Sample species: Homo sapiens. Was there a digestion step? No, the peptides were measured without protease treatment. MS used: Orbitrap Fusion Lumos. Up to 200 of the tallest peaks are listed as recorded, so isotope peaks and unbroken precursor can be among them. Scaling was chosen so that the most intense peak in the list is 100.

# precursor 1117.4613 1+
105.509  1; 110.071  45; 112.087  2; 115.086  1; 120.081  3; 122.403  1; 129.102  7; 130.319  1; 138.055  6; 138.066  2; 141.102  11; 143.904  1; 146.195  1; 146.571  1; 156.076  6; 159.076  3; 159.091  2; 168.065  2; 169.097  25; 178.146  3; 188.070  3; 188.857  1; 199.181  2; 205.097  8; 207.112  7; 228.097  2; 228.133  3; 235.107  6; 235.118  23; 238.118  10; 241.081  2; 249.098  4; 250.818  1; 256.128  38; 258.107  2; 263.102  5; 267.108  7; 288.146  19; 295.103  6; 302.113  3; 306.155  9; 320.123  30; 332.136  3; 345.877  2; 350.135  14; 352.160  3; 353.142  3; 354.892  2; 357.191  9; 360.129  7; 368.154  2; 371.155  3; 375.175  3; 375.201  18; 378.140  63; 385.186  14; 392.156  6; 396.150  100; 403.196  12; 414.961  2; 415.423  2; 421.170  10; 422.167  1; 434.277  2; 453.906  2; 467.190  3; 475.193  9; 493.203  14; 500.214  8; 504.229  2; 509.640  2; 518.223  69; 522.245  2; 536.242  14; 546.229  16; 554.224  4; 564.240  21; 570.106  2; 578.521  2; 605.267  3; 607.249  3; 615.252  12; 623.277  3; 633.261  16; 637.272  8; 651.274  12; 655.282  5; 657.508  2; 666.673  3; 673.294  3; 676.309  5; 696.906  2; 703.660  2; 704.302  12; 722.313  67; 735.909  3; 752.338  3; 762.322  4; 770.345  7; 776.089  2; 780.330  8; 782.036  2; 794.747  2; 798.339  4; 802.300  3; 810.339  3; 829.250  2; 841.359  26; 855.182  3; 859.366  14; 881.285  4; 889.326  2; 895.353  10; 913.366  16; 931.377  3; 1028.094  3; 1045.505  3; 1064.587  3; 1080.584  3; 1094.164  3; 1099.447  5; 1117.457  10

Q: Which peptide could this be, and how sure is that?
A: EEHPASFDW
How sure: 99%

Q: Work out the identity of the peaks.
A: immonium H 110.07 | immonium F 120.08 | int PA-CO 141.10 | int AS 159.08 | immonium W 159.09 | int PA 169.10 | y1 205.10 | int SF-CO 207.11 | int SF 235.11 | int HP 235.12 | int PAS-H2O 238.12 | int EH-H2O 249.10 | int PAS 256.13 | int FD 263.10 | int EH 267.11 | y2-H2O 302.11 | int HPA 306.16 | y2 320.12 | int SFD 350.14 | a3 368.15 | b3 396.15 | int PASF 403.20 | int ASFD 421.17 | y3 467.19 | b4-H2O 475.19 | b4 493.20 | int PASFD 518.22 | a5 536.24 | b5-H2O 546.23 | y4 554.22 | b5 564.24 | y5-H2O 607.25 | a6 623.28 | b6-H2O 633.26 | b6 651.27 | y6-H2O 704.30 | y6 722.31 | a7 770.35 | b7-H2O 780.33 | b7 798.34 | y7-H2O 841.36 | y7 859.37 | b8-H2O 895.35 | b8 913.37 | precursor-H2O 1099.45 | precursor 1117.46

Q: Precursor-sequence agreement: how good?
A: The m/z calculates to 1117.4585, so the error is +2.5 ppm.

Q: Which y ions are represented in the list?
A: y1, y2, y3, y4, y6 and y7.

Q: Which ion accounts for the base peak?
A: The identity of the m/z 396.150 peak is b3: the first 3 residues (EEH), charge 1+.